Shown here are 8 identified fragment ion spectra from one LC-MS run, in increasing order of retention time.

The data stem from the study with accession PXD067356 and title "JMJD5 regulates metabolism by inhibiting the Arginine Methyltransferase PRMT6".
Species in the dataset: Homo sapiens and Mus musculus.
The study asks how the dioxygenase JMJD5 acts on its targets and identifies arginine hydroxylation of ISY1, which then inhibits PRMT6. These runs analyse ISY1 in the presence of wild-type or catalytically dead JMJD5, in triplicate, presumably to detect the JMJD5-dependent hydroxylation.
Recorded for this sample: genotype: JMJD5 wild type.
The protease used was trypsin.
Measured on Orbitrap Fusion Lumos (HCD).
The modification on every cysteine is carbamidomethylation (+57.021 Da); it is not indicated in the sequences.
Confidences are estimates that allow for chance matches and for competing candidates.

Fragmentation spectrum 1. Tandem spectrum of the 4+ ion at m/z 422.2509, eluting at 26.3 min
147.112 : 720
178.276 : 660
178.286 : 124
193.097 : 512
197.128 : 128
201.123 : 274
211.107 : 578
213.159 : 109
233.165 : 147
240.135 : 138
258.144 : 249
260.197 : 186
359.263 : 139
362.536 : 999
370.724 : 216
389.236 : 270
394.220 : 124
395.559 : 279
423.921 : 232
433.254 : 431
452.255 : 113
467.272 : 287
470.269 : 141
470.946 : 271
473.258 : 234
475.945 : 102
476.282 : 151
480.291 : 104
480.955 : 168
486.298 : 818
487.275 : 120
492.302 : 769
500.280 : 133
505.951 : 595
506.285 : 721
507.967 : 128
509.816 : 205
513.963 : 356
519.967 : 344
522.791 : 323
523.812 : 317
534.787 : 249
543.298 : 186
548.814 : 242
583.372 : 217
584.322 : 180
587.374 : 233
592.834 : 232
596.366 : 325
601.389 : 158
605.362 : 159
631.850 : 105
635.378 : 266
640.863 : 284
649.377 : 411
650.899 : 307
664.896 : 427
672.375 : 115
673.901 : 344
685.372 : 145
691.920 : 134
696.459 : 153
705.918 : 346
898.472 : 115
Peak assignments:
147.112 → y1
389.236 → y3
601.389 → y5
475.945 → y12+++
543.298 → b9++
362.536 → b9+++
592.834 → b10++
395.559 → b10+++
649.377 → b11++
433.254 → b11+++
705.918 → b12++
470.946 → b12+++
513.963 → b13+++
258.144 → y2-H2O
476.282 → y8-H2O++
534.787 → b9-NH3++
584.322 → b10-NH3++
640.863 → b11-NH3++
233.165 → a2
Peptide matches:
1. FISRGRRPDVILEK | 0.90
Chemical formula: C75H128N24O20
Bond coverage: 6 of 13
Organism: Homo sapiens
Observed mass: 1684.974 Da

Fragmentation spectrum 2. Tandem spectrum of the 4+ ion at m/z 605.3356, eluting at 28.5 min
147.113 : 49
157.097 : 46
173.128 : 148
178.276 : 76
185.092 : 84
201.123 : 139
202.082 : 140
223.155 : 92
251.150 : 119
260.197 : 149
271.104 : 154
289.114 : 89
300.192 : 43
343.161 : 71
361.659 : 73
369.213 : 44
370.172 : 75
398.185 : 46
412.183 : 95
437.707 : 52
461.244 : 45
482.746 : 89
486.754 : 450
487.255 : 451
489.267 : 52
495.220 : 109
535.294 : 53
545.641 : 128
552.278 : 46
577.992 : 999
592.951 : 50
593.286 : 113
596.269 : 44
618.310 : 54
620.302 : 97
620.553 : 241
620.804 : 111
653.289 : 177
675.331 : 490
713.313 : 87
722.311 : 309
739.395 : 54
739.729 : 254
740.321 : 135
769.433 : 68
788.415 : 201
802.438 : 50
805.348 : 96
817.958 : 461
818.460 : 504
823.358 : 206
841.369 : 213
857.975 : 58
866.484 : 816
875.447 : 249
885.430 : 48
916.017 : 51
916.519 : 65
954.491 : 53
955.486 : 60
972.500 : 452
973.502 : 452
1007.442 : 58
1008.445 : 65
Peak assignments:
147.113 → y1
260.197 → y2
769.433 → y14++
817.958 → y15++
545.641 → y15+++
866.484 → y16++
577.992 → y16+++
916.017 → y17++
202.082 → b2
289.114 → b3
857.975 → y16-NH3++
271.104 → b3-H2O
370.172 → b4-H2O
300.192 → internal-VSL
818.460 → y15++ isotope
916.519 → y17++ isotope
Peptide matches:
1. SNSVSLVPPGSSHTLPRRAQSLK | 0.90
Chemical formula: C103H176N34O33
Bond coverage: 8 of 22
Observed mass: 2417.313 Da
Likely interfering peptide: HIEDTGSTPSIGENDLK/3 at m/z 604.96, with b2 251.150, y4 489.267, b4 495.220, b5 596.269, y5 618.310, b6 653.289, y6 675.331, b7 740.321, y7 788.415, b8 841.369, y8 875.447, y9 972.500

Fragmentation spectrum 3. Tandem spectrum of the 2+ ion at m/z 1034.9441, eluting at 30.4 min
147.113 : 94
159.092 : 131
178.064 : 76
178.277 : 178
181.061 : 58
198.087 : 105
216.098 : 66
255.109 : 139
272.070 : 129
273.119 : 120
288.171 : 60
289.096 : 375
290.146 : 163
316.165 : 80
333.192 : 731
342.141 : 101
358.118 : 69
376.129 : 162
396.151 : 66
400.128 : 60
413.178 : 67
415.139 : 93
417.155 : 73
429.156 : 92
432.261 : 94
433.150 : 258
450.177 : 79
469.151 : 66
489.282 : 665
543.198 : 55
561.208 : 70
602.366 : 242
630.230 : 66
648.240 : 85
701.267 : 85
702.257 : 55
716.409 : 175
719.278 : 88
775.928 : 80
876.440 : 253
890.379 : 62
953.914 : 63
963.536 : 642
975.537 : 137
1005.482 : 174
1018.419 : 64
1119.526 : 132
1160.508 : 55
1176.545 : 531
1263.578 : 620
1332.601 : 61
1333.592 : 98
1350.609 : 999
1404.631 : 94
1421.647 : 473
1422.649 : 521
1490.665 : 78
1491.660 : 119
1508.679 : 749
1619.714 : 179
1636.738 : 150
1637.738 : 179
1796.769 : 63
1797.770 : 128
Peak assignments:
147.113 → y1
333.192 → y2
432.261 → y3
489.282 → y4
602.366 → y5
716.409 → y6
876.440 → y7
1005.482 → y8
1119.526 → y9
1176.545 → y10
1263.578 → y11
1350.609 → y12
1421.647 → y13
1508.679 → y14
1636.738 → y15
1796.769 → y16
273.119 → b3
433.150 → b4
561.208 → b5
648.240 → b6
719.278 → b7
316.165 → y2-NH3
1332.601 → y12-H2O
1333.592 → y12-NH3
1404.631 → y13-NH3
1490.665 → y14-H2O
1491.660 → y14-NH3
1619.714 → y15-NH3
890.379 → y16-NH3++
953.914 → y17-H2O++
255.109 → b3-H2O
415.139 → b4-H2O
543.198 → b5-H2O
630.230 → b6-H2O
701.267 → b7-H2O
702.257 → b7-NH3
198.087 → internal-SQ-H2O
216.098 → internal-SQ
289.096 → internal-QC
358.118 → internal-SQC-H2O
376.129 → internal-SQC
417.155 → internal-QCQ
159.092 → imm. W
1422.649 → y13 isotope
1637.738 → y15 isotope
1797.770 → y16 isotope
Peptide matches:
1. GSQCQSASSGNECNLGVWK | 0.99
Chemical formula: C82H129N27O32S2
Bond coverage: 16 of 18
Organism: Homo sapiens
Observed mass: 2067.874 Da

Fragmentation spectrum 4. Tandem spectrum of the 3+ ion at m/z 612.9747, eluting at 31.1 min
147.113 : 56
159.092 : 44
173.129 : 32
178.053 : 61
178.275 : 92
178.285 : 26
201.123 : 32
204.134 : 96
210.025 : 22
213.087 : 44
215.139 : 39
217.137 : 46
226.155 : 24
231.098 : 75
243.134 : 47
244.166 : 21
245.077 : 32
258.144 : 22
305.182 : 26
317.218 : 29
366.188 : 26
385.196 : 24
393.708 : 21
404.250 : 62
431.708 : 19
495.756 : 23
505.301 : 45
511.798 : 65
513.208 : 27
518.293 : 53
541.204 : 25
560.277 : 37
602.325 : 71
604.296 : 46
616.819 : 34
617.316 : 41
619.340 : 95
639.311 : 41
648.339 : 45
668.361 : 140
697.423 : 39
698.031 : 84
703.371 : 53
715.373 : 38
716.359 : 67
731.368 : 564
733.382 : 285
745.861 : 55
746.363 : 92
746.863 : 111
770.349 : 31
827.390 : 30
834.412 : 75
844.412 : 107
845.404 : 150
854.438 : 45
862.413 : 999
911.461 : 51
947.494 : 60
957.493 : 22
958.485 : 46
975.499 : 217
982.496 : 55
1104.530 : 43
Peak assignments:
147.113 → y1
204.134 → y2
317.218 → y3
404.250 → y4
518.293 → y5
619.340 → y6
733.382 → y7
201.123 → b2
602.325 → b6
731.368 → b7
366.188 → b7++
862.413 → b8
431.708 → b8++
975.499 → b9
1104.530 → b10
715.373 → y7-H2O
716.359 → y7-NH3
845.404 → y8-NH3
173.129 → a2
703.371 → a7
834.412 → a8
947.494 → a9
215.139 → internal-IE-CO
243.134 → internal-IE
258.144 → internal-SLG
Peptide matches:
1. SLRSSAEMIENTNSLGK | 0.99
Chemical formula: C74H129N23O29S
Bond coverage: 12 of 16
Observed mass: 1835.902 Da

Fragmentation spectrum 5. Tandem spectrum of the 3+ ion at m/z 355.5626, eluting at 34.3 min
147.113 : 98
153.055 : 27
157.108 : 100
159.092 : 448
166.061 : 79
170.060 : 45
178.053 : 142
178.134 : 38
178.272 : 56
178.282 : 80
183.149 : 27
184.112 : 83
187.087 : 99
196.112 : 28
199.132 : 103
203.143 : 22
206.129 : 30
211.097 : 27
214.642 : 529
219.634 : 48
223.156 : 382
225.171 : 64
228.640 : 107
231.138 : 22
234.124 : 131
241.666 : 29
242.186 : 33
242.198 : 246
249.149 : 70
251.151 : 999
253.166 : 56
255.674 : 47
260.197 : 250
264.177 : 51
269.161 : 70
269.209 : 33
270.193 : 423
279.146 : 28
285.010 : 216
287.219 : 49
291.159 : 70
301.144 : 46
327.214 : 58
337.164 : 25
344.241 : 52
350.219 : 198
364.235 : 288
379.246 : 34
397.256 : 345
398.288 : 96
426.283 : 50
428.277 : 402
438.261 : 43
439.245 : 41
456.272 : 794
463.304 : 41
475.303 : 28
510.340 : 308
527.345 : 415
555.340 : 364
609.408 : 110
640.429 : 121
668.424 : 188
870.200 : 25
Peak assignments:
147.113 → y1
260.197 → y2
397.256 → y3
199.132 → y3++
510.340 → y4
255.674 → y4++
609.408 → y5
270.193 → b2
456.272 → b3
228.640 → b3++
555.340 → b4
668.424 → b5
242.186 → y2-H2O
379.246 → y3-H2O
253.166 → b2-NH3
438.261 → b3-H2O
439.245 → b3-NH3
219.634 → b3-H2O++
242.198 → a2
428.277 → a3
527.345 → a4
640.429 → a5
223.156 → internal-LH-CO
251.151 → internal-LH
350.219 → internal-VLH
364.235 → internal-LHL
463.304 → internal-VLHL
159.092 → imm. W
Peptide matches:
1. RLWVLHLK | 0.99
Chemical formula: C52H85N15O9
Bond coverage: 6 of 7
Observed mass: 1063.666 Da

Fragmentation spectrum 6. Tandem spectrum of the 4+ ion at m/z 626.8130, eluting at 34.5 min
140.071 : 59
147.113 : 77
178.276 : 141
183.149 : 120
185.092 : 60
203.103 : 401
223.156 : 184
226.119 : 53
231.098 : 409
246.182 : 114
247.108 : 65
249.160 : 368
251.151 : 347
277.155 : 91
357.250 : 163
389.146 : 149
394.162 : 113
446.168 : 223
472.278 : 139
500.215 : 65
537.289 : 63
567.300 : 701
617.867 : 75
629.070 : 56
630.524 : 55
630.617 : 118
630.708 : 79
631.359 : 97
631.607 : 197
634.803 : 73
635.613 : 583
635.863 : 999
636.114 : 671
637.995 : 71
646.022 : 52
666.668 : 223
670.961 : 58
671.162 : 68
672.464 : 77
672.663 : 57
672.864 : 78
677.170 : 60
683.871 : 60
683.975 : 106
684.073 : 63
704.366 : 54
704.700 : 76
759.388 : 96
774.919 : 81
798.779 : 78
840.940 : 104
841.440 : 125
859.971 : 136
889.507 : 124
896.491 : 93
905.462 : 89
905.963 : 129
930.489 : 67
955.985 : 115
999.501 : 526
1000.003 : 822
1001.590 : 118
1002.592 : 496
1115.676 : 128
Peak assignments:
147.113 → y1
246.182 → y2
472.278 → y4
930.489 → y8
840.940 → y14++
905.462 → y15++
955.985 → y16++
999.501 → y17++
666.668 → y17+++
704.366 → y18+++
231.098 → b2
394.162 → b3
203.103 → a2
704.700 → y18+++ isotope
841.440 → y14++ isotope
905.963 → y15++ isotope
1000.003 → y17++ isotope
Peptide matches:
1. TEYISTEFNRYGISNEKPEVK | 0.99
Chemical formula: C111H170N28O38
Bond coverage: 10 of 20
Observed mass: 2503.223 Da

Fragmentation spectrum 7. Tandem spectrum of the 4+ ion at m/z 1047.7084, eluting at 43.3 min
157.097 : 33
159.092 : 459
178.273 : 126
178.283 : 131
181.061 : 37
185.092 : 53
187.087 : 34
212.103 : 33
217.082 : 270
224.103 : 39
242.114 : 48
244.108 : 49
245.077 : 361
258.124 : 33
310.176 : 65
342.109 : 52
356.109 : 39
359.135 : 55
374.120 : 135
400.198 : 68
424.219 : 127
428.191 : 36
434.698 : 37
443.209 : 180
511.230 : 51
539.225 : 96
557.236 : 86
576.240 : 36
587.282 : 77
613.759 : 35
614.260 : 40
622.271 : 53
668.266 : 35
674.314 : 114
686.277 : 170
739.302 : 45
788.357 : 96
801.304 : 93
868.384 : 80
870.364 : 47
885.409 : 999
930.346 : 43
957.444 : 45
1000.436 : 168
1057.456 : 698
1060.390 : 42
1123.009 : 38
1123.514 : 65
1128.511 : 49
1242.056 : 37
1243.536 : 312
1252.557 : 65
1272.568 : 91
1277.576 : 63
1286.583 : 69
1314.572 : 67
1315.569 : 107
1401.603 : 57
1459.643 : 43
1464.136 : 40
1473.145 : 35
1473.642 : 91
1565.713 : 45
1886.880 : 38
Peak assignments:
310.176 → y2
424.219 → y3
587.282 → y4
674.314 → y5
788.357 → y6
885.409 → y7
443.209 → y7++
1000.436 → y8
1057.456 → y9
1243.536 → y10
622.271 → y10++
1314.572 → y11
1401.603 → y12
245.077 → b2
374.120 → b3
801.304 → b7
930.346 → b8
1473.145 → b27++
868.384 → y7-NH3
434.698 → y7-NH3++
613.759 → y10-NH3++
356.109 → b3-H2O
1464.136 → b27-H2O++
217.082 → a2
157.097 → internal-PS-CO
185.092 → internal-PS
212.103 → internal-PN
224.103 → internal-PSG-H2O
242.114 → internal-PSG
244.108 → internal-GW
258.124 → internal-AW
359.135 → internal-WGD
428.191 → internal-PSGW
557.236 → internal-PSGWE
576.240 → internal-PNSYN
686.277 → internal-PSGWEE
739.302 → internal-PNSYNY
159.092 → imm. W
614.260 → y10-NH3++ isotope
1315.569 → y11 isotope
1473.642 → b27++ isotope
Peptide matches:
1. DEEPSGWEEPSPQSISRKMDIDDGTSAWGDPNSYNYK | 0.90
Chemical formula: C179H259N47O68S
Bond coverage: 15 of 36
Organism: Homo sapiens
Observed mass: 4186.804 Da

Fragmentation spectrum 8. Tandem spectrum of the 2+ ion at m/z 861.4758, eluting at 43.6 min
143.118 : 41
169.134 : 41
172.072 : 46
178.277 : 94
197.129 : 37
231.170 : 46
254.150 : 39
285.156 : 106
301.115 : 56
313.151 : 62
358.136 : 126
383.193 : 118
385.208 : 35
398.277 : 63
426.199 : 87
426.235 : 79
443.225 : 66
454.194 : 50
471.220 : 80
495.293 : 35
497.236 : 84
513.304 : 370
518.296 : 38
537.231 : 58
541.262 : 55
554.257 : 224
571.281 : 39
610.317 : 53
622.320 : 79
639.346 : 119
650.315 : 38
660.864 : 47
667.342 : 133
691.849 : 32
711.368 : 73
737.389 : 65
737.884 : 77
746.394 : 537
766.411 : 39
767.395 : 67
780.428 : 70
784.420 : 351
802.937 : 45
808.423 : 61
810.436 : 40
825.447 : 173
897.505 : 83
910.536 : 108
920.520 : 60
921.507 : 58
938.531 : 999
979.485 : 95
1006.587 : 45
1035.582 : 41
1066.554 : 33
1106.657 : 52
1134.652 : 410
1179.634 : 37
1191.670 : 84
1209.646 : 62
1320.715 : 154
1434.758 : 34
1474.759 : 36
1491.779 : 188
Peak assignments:
231.170 → y2
784.420 → y8
897.505 → y9
1209.646 → y12
398.277 → b4
513.304 → b5
825.447 → b8
938.531 → b9
1035.582 → b10
518.296 → b10++
1134.652 → b11
1191.670 → b12
1320.715 → b13
660.864 → b13++
1434.758 → b14
1491.779 → b15
746.394 → b15++
802.937 → b16++
385.208 → y4-NH3
766.411 → y8-H2O
767.395 → y8-NH3
495.293 → b5-H2O
808.423 → b8-NH3
920.520 → b9-H2O
921.507 → b9-NH3
1474.759 → b15-NH3
737.389 → b15-H2O++
737.884 → b15-NH3++
910.536 → a9
1106.657 → a11
169.134 → internal-PV-CO
172.072 → internal-NG
197.129 → internal-PV
254.150 → internal-PVG
285.156 → internal-NGI
301.115 → internal-GEN
313.151 → internal-PSQ
358.136 → internal-GENG
383.193 → internal-GLDP
426.235 → internal-PSQL
497.236 → internal-PVGEN
554.257 → internal-PVGENG
Peptide matches:
1. KVGLDPSQLPVGENGIV | 0.99
Chemical formula: C76H128N20O25
Bond coverage: 11 of 16
Organism: Homo sapiens
Observed mass: 1720.937 Da